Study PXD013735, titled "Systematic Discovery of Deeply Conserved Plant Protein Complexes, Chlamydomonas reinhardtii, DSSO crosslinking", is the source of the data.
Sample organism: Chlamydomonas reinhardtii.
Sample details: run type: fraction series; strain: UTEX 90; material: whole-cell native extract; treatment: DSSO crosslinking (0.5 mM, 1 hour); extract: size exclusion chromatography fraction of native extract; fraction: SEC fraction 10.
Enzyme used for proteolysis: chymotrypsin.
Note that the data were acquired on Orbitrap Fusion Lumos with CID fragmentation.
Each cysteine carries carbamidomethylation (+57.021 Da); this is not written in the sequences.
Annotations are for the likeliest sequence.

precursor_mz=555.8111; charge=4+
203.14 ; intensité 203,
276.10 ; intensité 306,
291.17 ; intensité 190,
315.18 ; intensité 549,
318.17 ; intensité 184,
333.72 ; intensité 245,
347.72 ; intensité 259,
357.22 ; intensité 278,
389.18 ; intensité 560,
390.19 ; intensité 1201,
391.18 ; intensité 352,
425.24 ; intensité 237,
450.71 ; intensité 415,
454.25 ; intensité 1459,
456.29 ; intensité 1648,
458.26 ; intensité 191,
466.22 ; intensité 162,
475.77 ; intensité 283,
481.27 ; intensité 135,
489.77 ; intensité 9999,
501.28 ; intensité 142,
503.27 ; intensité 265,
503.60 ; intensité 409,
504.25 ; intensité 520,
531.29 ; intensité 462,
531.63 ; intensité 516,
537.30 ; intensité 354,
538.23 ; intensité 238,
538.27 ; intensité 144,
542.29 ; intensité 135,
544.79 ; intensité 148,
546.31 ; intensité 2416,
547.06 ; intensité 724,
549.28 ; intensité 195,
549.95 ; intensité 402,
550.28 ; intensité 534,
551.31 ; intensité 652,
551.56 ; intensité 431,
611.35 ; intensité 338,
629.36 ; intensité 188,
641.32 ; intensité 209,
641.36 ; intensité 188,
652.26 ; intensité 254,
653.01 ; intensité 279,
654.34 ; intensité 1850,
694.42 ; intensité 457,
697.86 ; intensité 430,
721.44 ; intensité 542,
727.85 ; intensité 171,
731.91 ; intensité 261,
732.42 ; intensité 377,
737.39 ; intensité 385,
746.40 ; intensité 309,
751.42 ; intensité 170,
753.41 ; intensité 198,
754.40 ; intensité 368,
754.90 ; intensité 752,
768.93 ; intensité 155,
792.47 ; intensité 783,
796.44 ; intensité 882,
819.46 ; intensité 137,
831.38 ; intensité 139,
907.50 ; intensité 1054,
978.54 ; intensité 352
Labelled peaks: b5²⁺ = 291.17 | y6²⁺ = 315.18 | b6²⁺ = 347.72 | a3 = 357.22 | b14³⁺ = 531.29 | b14³⁺ 13C = 531.63 | p-H2O⁴⁺ = 551.31 | p-NH3⁴⁺ = 551.56 | y6-H2O = 611.35 | y6 = 629.36 | b6 = 694.42 | b13²⁺ = 731.91 | b13²⁺ 13C = 732.42 | y14-H2O²⁺ = 754.90 | b14²⁺ = 796.44
Top hit: VERVPIPVKESLDEPTAKVN
Confidence in the match: low, 60%